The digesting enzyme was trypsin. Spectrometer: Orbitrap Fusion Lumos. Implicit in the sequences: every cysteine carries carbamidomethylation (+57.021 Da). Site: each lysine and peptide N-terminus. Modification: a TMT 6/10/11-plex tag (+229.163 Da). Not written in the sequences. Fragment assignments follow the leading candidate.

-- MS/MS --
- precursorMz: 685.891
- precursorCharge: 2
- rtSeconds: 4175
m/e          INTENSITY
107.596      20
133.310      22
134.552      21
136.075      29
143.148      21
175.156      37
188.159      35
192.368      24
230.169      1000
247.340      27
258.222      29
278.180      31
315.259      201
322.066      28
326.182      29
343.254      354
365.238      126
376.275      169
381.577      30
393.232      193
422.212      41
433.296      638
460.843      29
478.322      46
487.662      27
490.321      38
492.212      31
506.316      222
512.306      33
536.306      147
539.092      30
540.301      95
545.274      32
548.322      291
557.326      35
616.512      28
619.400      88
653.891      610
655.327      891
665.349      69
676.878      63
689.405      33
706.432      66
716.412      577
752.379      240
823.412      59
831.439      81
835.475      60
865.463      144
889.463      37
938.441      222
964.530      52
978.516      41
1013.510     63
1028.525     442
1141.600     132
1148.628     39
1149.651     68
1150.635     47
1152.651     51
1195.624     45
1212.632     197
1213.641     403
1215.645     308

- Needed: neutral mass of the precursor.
  The calculation (m/z − 1.00728) × 2 returns 1369.767 Da.

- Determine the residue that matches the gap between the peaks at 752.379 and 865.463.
  gap=113.084; residue=leucine or isoleucine (L/I); residue mass=113.084

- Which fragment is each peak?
  376.275 (y1+), 536.306 (y2+), 665.349 (y3+), 752.379 (y4+), 865.463 (y5+), 1028.525 (y6+), 343.254 (b1+), 506.316 (b2+), 619.400 (b3+), 706.432 (b4+), 835.475 (b5+), 315.259 (a1+), 478.322 (a2+), 676.878 (prec-H2O++), 136.075 (imm(Y)), 230.169 (whole tag)

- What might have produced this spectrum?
  1) IYLSECK - 99%

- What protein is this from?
  Plasminogen (PLG, A0ABI7ZLQ3), residues 98 to 104.

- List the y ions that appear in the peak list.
  y1, y2, y3, y4, y5 and y6.

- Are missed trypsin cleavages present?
  Missed cleavages: none.